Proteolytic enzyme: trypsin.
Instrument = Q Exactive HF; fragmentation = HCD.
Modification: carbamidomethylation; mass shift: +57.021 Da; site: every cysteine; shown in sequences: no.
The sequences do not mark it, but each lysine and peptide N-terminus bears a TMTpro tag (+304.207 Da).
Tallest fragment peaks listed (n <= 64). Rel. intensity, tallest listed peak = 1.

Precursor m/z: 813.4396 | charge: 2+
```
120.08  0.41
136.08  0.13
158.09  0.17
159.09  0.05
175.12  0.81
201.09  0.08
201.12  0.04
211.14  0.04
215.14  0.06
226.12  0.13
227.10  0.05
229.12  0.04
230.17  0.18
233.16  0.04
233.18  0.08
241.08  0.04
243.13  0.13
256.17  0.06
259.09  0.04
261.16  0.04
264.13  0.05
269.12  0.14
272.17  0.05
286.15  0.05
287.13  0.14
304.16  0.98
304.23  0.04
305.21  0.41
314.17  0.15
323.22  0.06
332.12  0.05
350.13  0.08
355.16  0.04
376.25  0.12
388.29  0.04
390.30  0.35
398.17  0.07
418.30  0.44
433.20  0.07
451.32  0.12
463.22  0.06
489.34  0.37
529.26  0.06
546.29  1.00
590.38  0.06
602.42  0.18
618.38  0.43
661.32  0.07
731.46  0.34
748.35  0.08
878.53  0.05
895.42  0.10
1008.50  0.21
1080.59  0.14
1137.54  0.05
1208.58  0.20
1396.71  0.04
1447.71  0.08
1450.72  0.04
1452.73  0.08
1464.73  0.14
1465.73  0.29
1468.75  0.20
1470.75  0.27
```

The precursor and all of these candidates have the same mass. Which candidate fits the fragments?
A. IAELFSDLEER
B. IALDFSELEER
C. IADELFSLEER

Selected: A, IAELFSDLEER.

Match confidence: 0.99
Labelled peaks: {"120.08": "imm F", "158.09": "y1-NH3", "175.12": "y1", "201.09": "int. AE", "201.12": "int. DL-CO", "215.14": "int. EL-CO", "229.12": "int. DL", "233.16": "int. LF-CO", "241.08": "int. EE-H2O", "243.13": "int. EL", "259.09": "int. EE", "261.16": "int. LF", "286.15": "y2-H2O", "287.13": "y2-NH3", "304.16": "y2", "305.21": "cleaved tag", "314.17": "int. AEL", "332.12": "int. FSD-H2O", "350.13": "int. FSD", "390.30": "a1", "418.30": "b1", "433.20": "y3", "463.22": "int. LFSD", "489.34": "b2", "529.26": "y4-NH3", "546.29": "y4", "590.38": "a3", "618.38": "b3", "661.32": "y5", "731.46": "b4", "748.35": "y6", "878.53": "b5", "895.42": "y7", "1008.50": "y8", "1080.59": "b7", "1137.54": "y9", "1208.58": "y10"}